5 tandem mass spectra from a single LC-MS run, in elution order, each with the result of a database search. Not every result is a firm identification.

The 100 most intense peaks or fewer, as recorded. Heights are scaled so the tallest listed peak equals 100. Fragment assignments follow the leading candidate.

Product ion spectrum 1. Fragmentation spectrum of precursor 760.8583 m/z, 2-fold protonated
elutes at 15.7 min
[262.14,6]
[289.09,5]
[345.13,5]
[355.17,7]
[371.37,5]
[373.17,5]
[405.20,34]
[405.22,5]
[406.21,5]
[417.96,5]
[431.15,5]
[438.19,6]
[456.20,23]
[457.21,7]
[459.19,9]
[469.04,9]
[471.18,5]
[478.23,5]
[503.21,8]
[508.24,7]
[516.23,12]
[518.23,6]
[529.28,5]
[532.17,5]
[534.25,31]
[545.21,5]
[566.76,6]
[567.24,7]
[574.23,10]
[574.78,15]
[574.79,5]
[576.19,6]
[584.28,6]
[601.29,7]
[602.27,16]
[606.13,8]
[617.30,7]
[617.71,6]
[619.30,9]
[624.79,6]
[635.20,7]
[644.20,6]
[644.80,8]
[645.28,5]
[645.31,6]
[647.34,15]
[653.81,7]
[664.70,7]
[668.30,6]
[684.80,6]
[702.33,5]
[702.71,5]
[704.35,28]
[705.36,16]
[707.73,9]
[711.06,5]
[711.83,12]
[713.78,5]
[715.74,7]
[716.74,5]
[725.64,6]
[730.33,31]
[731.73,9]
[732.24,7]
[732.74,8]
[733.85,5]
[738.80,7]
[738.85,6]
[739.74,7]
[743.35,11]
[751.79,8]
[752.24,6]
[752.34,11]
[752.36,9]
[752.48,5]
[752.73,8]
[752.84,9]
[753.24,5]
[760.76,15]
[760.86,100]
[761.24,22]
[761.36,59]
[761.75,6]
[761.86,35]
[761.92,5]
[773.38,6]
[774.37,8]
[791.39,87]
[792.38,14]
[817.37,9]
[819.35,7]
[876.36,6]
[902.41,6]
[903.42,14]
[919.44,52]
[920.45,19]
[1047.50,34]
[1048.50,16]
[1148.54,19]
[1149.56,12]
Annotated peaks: 355.17 (b4-H2O), 373.17 (b4), 405.20 (y3), 456.20 (b5-H2O), 516.23 (y4-H2O), 534.25 (y4), 574.78 (y10++), 584.28 (b6-H2O), 602.27 (b6), 644.80 (y12-H2O++), 645.31 (y12-NH3++), 647.34 (y5), 653.81 (y12++), 702.33 (a7), 704.35 (y6), 705.36 (y6 iso1), 730.33 (b7), 752.34 (prec-NH3++), 760.86 (prec++), 761.36 (prec++ iso1), 761.86 (prec++ iso2), 773.38 (y7-H2O), 791.39 (y7), 792.38 (y7 iso1), 817.37 (b8), 902.41 (y8-NH3), 919.44 (y8), 920.45 (y8 iso1), 1047.50 (y9), 1048.50 (y9 iso1), 1148.54 (y10)
Best match: VDGTTQQSGIENSK[Carbamidomethyl] 0.25; alternatively VDGTTQQSGIE[Carbamidomethyl]NSK 0.10
The doubt is over which residue is modified.
Neutral mass: 1519.702 Da

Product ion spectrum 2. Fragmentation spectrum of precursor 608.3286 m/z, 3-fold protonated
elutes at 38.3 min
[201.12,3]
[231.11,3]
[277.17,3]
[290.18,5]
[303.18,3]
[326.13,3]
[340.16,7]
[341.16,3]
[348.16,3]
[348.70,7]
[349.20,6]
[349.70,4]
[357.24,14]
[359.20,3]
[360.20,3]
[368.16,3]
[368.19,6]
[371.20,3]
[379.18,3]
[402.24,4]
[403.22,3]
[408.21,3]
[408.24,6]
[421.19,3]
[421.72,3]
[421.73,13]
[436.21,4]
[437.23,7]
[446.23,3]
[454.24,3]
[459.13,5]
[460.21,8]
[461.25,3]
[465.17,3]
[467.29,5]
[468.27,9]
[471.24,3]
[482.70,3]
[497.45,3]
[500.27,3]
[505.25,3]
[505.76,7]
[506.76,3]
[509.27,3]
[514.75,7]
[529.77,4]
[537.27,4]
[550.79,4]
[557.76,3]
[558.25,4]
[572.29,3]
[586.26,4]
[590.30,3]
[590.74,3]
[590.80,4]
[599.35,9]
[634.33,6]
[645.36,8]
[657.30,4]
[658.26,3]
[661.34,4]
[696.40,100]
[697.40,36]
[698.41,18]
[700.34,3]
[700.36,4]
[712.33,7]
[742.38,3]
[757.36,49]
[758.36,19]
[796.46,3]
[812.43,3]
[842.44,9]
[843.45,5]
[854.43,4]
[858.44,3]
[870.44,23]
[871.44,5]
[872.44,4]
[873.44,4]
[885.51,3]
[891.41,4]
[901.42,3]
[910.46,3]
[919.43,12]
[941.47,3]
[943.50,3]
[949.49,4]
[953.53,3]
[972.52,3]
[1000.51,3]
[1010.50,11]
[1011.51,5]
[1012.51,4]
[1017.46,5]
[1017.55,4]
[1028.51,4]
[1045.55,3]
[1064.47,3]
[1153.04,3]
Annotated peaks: 348.70 (y6++), 349.20 (y6++ iso1), 349.70 (y6++ iso2), 357.24 (y3), 379.18 (b7++), 467.29 (y4-H2O), 468.27 (y4-NH3), 471.24 (b9++), 505.76 (b10-H2O++), 514.75 (b10++), 537.27 (b5), 599.35 (y5), 661.34 (b13-NH3++), 696.40 (y6), 697.40 (y6 iso1), 698.41 (y6 iso2), 700.34 (b6), 757.36 (b7), 758.36 (b7 iso1), 812.43 (y15++), 842.44 (a8), 843.45 (a8 iso1), 870.44 (b8), 871.44 (b8 iso1), 872.44 (b8 iso2), 873.44 (b8 iso3), 941.47 (b9), 953.53 (y9), 1000.51 (a10), 1010.50 (b10-H2O), 1028.51 (b10)
Best match: [Carbamidomethyl]-AAVHTYGIASVPNQPLK 0.65
Neutral mass: 1821.964 Da

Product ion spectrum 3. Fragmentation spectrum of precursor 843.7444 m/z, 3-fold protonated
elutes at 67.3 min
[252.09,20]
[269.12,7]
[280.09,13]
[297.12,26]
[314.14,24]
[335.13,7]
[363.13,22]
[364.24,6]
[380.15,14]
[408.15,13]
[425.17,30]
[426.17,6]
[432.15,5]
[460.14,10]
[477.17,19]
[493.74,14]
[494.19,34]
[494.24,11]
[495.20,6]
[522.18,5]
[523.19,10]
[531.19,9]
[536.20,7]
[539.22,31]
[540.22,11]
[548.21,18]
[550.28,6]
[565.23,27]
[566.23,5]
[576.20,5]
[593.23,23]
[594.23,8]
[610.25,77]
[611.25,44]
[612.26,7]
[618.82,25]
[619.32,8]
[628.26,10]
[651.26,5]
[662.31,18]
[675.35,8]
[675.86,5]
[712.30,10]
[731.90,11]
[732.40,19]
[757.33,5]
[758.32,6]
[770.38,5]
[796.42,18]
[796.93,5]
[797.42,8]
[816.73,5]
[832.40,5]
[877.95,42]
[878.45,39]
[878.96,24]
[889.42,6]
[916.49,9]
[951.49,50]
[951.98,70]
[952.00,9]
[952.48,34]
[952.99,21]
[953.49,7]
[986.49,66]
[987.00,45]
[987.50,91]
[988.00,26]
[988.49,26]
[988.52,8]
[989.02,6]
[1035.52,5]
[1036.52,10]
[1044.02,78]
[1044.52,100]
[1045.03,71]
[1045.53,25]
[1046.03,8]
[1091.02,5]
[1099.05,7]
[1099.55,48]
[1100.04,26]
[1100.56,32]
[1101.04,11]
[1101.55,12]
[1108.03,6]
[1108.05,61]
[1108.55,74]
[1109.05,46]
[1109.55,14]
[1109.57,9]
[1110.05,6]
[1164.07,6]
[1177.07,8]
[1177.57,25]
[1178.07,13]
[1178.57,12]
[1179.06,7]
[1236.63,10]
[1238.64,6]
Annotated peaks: 297.12 (b2-H2O), 314.14 (internal-QNA), 425.17 (b3-H2O), 426.17 (b3-H2O iso1), 493.74 (y8++), 494.24 (y8++ iso1), 539.22 (b4-H2O), 540.22 (b4-H2O iso1), 550.28 (y9++), 610.25 (b5-H2O), 611.25 (b5-H2O iso1), 612.26 (b5-H2O iso2), 618.82 (y10++), 619.32 (y10++ iso1), 628.26 (b5), 662.31 (y5), 675.35 (y11++), 675.86 (y11++ iso1), 731.90 (y12++), 732.40 (y12++ iso1), 757.33 (b6-H2O), 796.42 (y13++), 877.95 (y14++), 878.45 (y14++ iso1), 878.96 (y14++ iso2), 889.42 (y7), 951.49 (y15++), 951.98 (y15++ iso1), 952.48 (y15++ iso2), 952.99 (y15++ iso3), 986.49 (y8), 1035.52 (y17-NH3++), 1044.02 (y17++), 1044.52 (y17++ iso1), 1045.03 (y17++ iso2), 1045.53 (y17++ iso3), 1099.05 (y18-H2O++), 1099.55 (y9), 1100.56 (y9 iso1), 1108.05 (y18++), 1108.55 (y18++ iso1), 1109.05 (y18++ iso2), 1109.55 (y18++ iso3), 1236.63 (y10)
Best match: [Carbamidomethyl]-EQQNAFYEILHLPNLTEEQR 0.40; alternatively E[Carbamidomethyl]QQNAFYEILHLPNLTEEQR 0.25
The doubt is over which residue is modified.
Neutral mass: 2528.211 Da

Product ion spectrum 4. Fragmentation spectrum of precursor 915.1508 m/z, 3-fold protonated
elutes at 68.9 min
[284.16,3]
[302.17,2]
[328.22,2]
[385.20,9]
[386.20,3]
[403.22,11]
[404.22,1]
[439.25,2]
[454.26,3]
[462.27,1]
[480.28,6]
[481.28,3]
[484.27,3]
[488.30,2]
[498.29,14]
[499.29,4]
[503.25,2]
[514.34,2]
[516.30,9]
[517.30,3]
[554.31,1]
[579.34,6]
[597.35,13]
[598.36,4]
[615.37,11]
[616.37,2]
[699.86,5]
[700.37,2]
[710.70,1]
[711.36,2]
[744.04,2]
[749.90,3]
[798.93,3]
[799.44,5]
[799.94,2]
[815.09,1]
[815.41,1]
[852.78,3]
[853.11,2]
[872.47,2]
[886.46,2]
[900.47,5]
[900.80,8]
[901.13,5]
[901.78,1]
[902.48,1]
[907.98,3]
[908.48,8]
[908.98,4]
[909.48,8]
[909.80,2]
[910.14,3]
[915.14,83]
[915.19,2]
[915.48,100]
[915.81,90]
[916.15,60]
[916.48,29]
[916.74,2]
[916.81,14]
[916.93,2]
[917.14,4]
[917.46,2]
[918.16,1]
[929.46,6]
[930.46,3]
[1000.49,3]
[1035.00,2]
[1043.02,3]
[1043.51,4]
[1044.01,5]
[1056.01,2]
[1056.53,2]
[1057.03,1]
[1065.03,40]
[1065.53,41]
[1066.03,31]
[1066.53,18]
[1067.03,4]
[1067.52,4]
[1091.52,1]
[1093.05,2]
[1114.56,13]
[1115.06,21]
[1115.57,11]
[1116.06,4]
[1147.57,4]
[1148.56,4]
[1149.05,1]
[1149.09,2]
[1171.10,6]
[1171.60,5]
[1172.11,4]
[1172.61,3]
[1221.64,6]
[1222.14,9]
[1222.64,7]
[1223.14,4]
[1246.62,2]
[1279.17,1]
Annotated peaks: 284.16 (b3-H2O), 302.17 (b3), 385.20 (b4-H2O), 386.20 (b4-H2O iso1), 403.22 (b4), 488.30 (a5), 498.29 (b5-H2O), 499.29 (b5-H2O iso1), 503.25 (y4), 516.30 (b5), 517.30 (b5 iso1), 597.35 (b6-H2O), 598.36 (b6-H2O iso1), 615.37 (b6), 616.37 (b6 iso1), 699.86 (b13++), 798.93 (b15++), 872.47 (b16++), 907.98 (b17++), 909.48 (prec-NH3+++), 915.14 (prec+++), 915.48 (prec+++ iso1), 915.81 (prec+++ iso2), 916.15 (prec+++ iso3), 929.46 (y8), 930.46 (y8 iso1), 1000.49 (y9), 1056.01 (y19-H2O++), 1056.53 (y19-NH3++), 1057.03 (y19-NH3++ iso1), 1065.03 (y19++), 1065.53 (y19++ iso1), 1066.03 (y19++ iso2), 1066.53 (y19++ iso3), 1114.56 (y20++), 1115.06 (y20++ iso1), 1115.57 (y20++ iso2), 1116.06 (y20++ iso3), 1147.57 (y10), 1148.56 (y10 iso1), 1171.10 (y21++), 1171.60 (y21++ iso1), 1221.64 (y22++), 1222.14 (y22++ iso1), 1222.64 (y22++ iso2), 1223.14 (y22++ iso3), 1246.62 (y11)
Best match: STLTLVPLLGVHEVVFAPVTEEQAR with a potassium ion in place of a proton (+37.956 Da); the site is not settled 0.40
Neutral mass: 2742.431 Da

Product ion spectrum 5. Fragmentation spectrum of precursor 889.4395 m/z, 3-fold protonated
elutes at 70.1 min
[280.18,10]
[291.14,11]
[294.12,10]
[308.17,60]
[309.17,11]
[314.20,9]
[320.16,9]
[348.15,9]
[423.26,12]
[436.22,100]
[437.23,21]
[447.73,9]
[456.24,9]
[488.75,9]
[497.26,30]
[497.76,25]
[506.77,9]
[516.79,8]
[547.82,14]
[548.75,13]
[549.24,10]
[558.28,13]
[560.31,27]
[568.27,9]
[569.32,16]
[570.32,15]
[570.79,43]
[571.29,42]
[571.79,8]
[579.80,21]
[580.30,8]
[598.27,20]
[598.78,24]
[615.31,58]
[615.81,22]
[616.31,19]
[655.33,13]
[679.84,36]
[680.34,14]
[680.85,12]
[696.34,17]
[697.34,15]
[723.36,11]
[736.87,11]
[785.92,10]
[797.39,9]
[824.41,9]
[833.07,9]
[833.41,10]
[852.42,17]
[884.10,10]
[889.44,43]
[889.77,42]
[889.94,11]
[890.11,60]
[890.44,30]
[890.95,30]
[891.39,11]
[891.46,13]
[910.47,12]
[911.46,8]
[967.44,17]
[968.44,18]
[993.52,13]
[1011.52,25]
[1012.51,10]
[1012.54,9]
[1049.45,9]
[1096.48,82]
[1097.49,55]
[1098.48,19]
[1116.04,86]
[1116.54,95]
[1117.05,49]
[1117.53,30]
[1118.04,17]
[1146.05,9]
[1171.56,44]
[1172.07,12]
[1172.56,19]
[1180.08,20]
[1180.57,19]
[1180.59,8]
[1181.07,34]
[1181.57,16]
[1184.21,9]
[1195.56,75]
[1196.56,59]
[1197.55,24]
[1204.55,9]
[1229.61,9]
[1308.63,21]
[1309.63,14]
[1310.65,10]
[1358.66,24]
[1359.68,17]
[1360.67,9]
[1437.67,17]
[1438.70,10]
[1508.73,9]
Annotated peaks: 280.18 (a2), 308.17 (b2), 309.17 (b2 iso1), 320.16 (internal-TFA), 423.26 (y3), 436.22 (b3), 437.23 (b3 iso1), 497.26 (b8-H2O++), 497.76 (b8-H2O++ iso1), 548.75 (y8++), 560.31 (y4), 570.79 (b9-H2O++), 571.29 (b9-H2O++ iso1), 571.79 (b9-H2O++ iso2), 579.80 (b9++), 580.30 (b9++ iso1), 598.27 (y9++), 615.31 (b10++), 615.81 (b10++ iso1), 616.31 (b10++ iso2), 679.84 (b11++), 680.34 (b11++ iso1), 696.34 (b5), 697.34 (b5 iso1), 785.92 (b13++), 797.39 (b6), 852.42 (y6), 889.44 (prec+++), 889.77 (prec+++ iso1), 890.11 (prec+++ iso2), 890.44 (prec+++ iso3), 910.47 (b7), 967.44 (y7), 968.44 (y7 iso1), 993.52 (b8-H2O), 1011.52 (b8), 1096.48 (y8), 1097.49 (y8 iso1), 1116.04 (y18++), 1116.54 (y18++ iso1), 1117.05 (y18++ iso2), 1171.56 (y19-NH3++), 1172.07 (y19-NH3++ iso1), 1172.56 (y19-NH3++ iso2), 1180.08 (y19++), 1195.56 (y9), 1196.56 (y9 iso1), 1229.61 (b10), 1308.63 (y10), 1309.63 (y10 iso1), 1310.65 (y10 iso2), 1358.66 (b11), 1437.67 (y11), 1508.73 (y12)
Best match: IH[Carbamidomethyl]QPYTLTFAELVEDYEHYIK 0.45; alternatively [Carbamidomethyl]-IHQPYTLTFAELVEDYEHYIK 0.30
The doubt is over which residue is modified.
Neutral mass: 2665.297 Da

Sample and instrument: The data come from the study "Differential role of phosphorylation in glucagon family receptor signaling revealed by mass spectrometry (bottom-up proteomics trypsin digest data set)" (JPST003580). The biological material was derived from Homo sapiens. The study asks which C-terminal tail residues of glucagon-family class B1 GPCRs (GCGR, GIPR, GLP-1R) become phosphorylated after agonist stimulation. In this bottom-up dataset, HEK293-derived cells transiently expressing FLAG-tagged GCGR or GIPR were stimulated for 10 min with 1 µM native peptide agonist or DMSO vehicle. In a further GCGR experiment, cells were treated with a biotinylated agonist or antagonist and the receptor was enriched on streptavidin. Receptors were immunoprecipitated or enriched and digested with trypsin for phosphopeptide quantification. Conditions of this sample: strain: FreeStyle 293-F; material: cells; treatment: GIP (1-42); dose: 1 µM; time: 10 min. Proteins were digested with trypsin.